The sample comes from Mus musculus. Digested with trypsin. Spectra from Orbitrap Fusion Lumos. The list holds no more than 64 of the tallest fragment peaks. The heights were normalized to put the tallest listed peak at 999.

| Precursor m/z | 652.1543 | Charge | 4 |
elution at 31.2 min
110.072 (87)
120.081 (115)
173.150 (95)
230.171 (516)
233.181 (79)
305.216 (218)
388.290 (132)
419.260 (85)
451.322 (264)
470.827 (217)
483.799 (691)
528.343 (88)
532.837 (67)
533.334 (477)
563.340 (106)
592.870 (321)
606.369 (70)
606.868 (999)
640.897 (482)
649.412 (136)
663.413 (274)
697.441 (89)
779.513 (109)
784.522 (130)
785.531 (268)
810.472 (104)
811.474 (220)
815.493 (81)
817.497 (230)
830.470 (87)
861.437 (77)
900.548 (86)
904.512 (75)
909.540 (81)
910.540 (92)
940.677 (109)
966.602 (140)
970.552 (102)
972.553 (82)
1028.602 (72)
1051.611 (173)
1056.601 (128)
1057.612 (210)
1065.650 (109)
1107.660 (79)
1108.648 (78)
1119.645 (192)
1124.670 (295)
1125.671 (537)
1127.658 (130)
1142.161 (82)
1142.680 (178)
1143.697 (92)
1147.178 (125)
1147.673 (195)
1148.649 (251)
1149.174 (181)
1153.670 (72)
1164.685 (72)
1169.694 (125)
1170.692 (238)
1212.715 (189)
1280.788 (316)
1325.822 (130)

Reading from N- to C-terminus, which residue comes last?
K, lysine.

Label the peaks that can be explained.
120.081 is imm(F), 305.216 is cleaved tag, 419.260 is b1, 451.322 is y1, 470.827 is y3^2, 483.799 is b3^2, 528.343 is y4^2, 533.334 is b4^2, 606.868 is b5^2, 640.897 is y6^2, 663.413 is b6^2, 697.441 is y7^2, 830.470 is PQDGK[TMTpro] internal, 1280.788 is y6, 1325.822 is b6

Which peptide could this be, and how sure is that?
[TMTpro]-NK[TMTpro]DVFIPQDGK[TMTpro]K[TMTpro]
Est. probability: 99%
Competing matches: none close

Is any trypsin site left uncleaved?
Number missed: 2, directly after K2 and K11.